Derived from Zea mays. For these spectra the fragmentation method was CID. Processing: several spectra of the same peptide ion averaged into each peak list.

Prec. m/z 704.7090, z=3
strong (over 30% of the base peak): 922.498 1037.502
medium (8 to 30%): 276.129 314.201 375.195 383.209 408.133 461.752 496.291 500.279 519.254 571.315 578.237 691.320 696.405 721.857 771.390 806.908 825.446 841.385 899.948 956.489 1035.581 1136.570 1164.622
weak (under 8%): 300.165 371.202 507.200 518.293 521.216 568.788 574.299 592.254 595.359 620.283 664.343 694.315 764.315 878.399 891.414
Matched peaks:
y3: 383.209
y4: 496.291
y5: 595.359
y6: 696.405
y7: 825.446
y8: 922.498
y8++: 461.752
y9: 1035.581
y9++: 518.293
y10: 1164.622
y11++: 664.343
y12++: 721.857
y13++: 771.390
y14++: 806.908
y15++: 899.948
y16++: 956.489
b3: 314.201
b4: 500.279
b5: 571.315
y10-NH3++: 574.299
int(LW): 300.165
int(LWA): 371.202
int(DYE): 408.133
int(VDYE): 507.200
int(DYEL): 521.216
Peptide candidates:
- SILWAVDYELPETVIAHR | 99%
Calculated mass: 2111.1051 Da | Share of listed intensity explained: 66%